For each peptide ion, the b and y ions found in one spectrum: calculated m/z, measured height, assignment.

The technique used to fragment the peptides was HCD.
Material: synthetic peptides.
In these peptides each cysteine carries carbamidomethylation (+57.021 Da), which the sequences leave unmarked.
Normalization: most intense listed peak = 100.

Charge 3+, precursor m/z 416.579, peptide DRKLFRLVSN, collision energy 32
133.061	100	y1
220.093	28	y2
257.161	9	b4++
272.135	9	b2
400.230	35	b3
408.746	78	b6++
465.288	55	b7++
513.314	4	b4
514.822	82	b8++
558.338	88	b9++
566.851	3	y9++
588.346	3	y5
660.383	3	b5
735.415	5	y6

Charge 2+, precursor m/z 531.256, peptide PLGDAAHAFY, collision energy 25
182.081	16	y1
211.144	47	b2
268.166	5	b3
329.150	30	y2
331.666	34	b7++
367.185	98	b8++
383.193	11	b4
400.187	4	y3
440.719	100	b9++
454.230	3	b5
482.730	3	y9++
525.267	7	b6
537.246	9	y4
608.283	4	y5
662.326	16	b7
679.320	9	y6
733.363	28	b8
794.347	5	y7
851.368	89	y8
964.452	32	y9

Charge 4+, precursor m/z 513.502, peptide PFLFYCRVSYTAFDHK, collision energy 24
142.589	8	y2++
147.113	11	y1
245.128	38	b2
273.637	31	y4++
284.172	26	y2
309.156	25	y5++
358.213	18	b3
359.680	18	y6++
399.199	22	y3
492.742	5	b7++
516.242	10	y12+++
542.276	20	b8++
546.267	100	y4
565.265	22	y13+++
585.792	58	b9++
602.959	51	y14+++
612.312	4	y10++
617.304	75	y5
651.982	21	y15+++
667.324	30	b10++
668.344	11	b5
692.327	10	y11++
717.847	28	b11++
718.352	47	y6
753.366	4	b12++
773.859	29	y12++
847.393	23	y13++

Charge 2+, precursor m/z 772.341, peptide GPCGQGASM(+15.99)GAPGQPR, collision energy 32
155.081	12	b2
175.119	5	y1
272.172	37	y2
315.112	26	b3
372.134	9	b4
400.230	3	y3
457.252	4	y4
500.192	11	b5
554.305	100	y5
625.342	10	y6
628.251	4	b7
682.363	34	y7
743.830	8	y15++
829.398	6	y8
916.431	23	y9
987.468	12	y10
990.377	9	b11
1044.489	39	y11
1172.548	7	y12
1229.569	21	y13
1272.510	4	b14
1389.600	11	y14

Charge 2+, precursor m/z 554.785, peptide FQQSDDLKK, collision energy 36
147.113	38	y1
275.208	48	y2
276.134	100	b2
353.193	3	y6++
388.292	52	y3
404.193	9	b3
417.222	1	y7++
481.251	4	y8++
503.319	29	y4
618.346	16	y5
705.378	76	y6
721.279	2	b6
833.436	83	y7
961.495	6	y8

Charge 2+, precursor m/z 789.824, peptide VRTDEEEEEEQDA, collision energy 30
205.082	38	y2
256.177	10	b2
333.140	23	y3
430.193	7	b7++
462.183	4	y4
472.251	14	b4
494.715	14	b8++
559.236	14	b9++
601.294	21	b5
623.757	8	b10++
730.337	39	b6
859.379	67	b7
988.422	90	b8
1117.464	100	b9
1246.507	76	b10
1374.566	17	b11

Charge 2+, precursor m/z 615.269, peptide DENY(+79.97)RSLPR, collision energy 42
175.119	82	y1
245.077	27	b2
272.172	100	y2
314.698	3	y5++
359.120	9	b3
385.256	24	y3
436.213	7	y6++
472.288	39	y4
493.234	12	y7++
557.756	15	y8++
602.149	5	b4
758.250	11	b5
845.283	8	b6
958.367	8	b7
1055.419	3	b8

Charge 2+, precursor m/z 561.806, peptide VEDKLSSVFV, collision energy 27
118.086	26	y1
229.118	15	b2
265.155	100	y2
364.223	1	y3
380.198	3	b7++
429.732	4	b8++
472.240	3	b4
503.266	2	b9++
585.324	9	b5
672.356	9	b6
759.388	21	b7
858.457	100	b8
894.493	24	y8
1005.525	25	b9
1023.536	10	y9

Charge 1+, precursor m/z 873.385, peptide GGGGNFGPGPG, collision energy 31
173.092	36	y2
230.114	18	y3
327.166	100	y4
343.136	2	b5
384.188	63	y5
490.204	5	b6
531.256	12	y6
547.226	7	b7
644.279	2	b8
645.299	2	y7
701.300	7	b9
759.342	2	y9

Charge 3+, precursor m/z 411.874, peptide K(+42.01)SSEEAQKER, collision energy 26
175.119	4	y1
258.145	8	b2
304.162	4	y2
316.180	13	y5++
380.701	9	y6++
432.257	20	y3
445.222	10	y7++
474.219	3	b4
488.738	61	y8++
532.254	100	y9++
560.315	10	y4
603.262	7	b5
631.352	13	y5
760.395	8	y6
889.437	3	y7